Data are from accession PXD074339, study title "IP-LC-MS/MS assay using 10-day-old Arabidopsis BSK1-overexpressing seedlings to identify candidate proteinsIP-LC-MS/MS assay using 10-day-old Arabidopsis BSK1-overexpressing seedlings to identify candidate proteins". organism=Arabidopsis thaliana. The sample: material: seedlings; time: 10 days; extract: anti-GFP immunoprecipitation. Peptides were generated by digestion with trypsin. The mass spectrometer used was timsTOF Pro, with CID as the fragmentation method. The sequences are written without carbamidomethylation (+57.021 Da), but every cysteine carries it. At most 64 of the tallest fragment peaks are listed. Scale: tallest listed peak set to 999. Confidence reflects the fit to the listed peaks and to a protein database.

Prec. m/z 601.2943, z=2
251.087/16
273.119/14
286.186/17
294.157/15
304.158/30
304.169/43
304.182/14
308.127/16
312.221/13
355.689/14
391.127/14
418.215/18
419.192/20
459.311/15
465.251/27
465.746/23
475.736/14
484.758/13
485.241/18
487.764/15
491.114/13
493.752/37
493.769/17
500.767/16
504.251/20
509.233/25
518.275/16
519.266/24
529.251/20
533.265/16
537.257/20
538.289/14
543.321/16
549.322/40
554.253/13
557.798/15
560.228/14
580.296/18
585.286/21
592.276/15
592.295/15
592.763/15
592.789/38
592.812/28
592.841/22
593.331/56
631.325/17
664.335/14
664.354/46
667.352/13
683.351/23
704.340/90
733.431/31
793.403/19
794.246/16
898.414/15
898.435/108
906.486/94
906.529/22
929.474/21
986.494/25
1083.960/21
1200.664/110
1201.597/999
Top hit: SGAGPKGEVDER
Conf.: 90%
Lower-ranked matches: n/a
Modifications: none; Molecular formula: C48H80N16O20; Precursor error: +0.5 ppm; Order taken from the database: S1-A3, P5-V9, E11-R12
Peak assignments:
273.119	b4
304.158	y2
419.192	y3
485.241	y9-NH3++
493.752	y9++
592.295	precursor-H2O++
592.789	precursor-NH3++
898.435	b10
929.474	y8
986.494	y9